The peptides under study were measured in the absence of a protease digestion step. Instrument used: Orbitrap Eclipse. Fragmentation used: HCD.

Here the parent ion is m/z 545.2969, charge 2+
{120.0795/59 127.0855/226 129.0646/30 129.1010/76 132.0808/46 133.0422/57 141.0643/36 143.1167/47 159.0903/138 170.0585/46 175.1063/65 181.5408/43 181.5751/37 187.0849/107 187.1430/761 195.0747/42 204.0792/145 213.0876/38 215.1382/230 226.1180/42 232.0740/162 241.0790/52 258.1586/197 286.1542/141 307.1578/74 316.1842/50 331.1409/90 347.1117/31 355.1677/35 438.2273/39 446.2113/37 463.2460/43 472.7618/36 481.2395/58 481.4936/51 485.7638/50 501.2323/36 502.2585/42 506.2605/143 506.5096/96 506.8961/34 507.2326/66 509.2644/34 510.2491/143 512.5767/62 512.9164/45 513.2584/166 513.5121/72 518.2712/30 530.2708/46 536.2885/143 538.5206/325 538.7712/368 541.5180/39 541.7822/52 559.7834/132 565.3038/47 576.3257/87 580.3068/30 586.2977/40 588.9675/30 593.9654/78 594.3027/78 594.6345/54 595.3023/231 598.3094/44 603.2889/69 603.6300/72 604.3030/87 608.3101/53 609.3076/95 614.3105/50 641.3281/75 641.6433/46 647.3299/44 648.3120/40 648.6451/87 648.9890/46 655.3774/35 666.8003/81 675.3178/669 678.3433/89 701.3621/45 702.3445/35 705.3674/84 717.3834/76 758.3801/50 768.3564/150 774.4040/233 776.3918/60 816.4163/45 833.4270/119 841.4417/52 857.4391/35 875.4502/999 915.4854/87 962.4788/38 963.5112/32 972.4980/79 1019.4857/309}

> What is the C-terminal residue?
V, valine.

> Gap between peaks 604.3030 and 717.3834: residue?
The distance between the peaks is 113.0804, which fits the residue mass of leucine or isoleucine (L/I), 113.0841.

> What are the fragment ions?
{"y2": 175.1063, "a2": 187.1430, "b2": 215.1382, "b3": 316.1842, "y9(2+)": 438.2273, "y10-18(2+)": 485.7638, "prec-18(2+)": 536.2885, "y6-18": 586.2977, "y6": 604.3030, "y7": 717.3834, "y8": 774.4040, "y9-18": 857.4391, "y9": 875.4502, "b9": 915.4854, "b10": 972.4980}

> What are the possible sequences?
TLTGLRDASGV - confident
Probable second peptide in the scan: VWC(+57.02)AVGEQELRKC(+57.02) [z=3] - b2 286.1542, y4 576.3257, y5 705.3674, y6 833.4270, y8 1019.4857